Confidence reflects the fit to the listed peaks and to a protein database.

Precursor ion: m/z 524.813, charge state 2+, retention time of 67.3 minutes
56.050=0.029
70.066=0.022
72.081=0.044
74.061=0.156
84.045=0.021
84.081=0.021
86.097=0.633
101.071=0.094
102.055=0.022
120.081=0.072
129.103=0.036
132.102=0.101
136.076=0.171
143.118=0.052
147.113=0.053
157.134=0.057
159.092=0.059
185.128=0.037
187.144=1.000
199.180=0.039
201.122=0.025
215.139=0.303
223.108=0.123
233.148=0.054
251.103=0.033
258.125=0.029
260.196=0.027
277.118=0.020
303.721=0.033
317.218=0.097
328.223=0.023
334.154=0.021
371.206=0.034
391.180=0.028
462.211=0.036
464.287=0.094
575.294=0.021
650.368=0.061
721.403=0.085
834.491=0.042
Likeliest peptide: TLIAWFGLK, probability 0.99
Modified residues: none
Elemental formula: C53H81N11O11
Calculated monoisotopic mass: 1047.6117 Da
Intensity explained: 76%
Bond coverage: 7 of 8
Precursor neutral mass: 1047.611 Da
Order not fixed by the main ion series: T1-L2
Labelled peaks: 147.113 [y1]; 260.196 [y2]; 317.218 [y3]; 464.287 [y4]; 650.368 [y5]; 721.403 [y6]; 834.491 [y7]; 215.139 [b2]; 328.223 [b3]; 129.103 [y1-H2O]; 74.061 [a1]; 187.144 [a2]; 157.134 [internal IA-CO]; 185.128 [internal IA]; 258.125 [internal AW]; 334.154 [internal WF]; 371.206 [internal IAW]; 462.211 [internal AWFG]; 84.081 [immonium K-NH3]; 86.097 [immonium L/I]; 120.081 [immonium F]; 159.092 [immonium W]

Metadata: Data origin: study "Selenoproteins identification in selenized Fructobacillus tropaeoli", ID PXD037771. The analysed material came from Fructobacillus tropaeoli. Sample conditions: strain: CRL 2034; material: cell-free extract; medium: MRSf; time: 24 h growth; extract: size-exclusion chromatography selenium peak fraction, trypsin digest. Digestion enzyme: trypsin. Acquired on Q Exactive HF with HCD.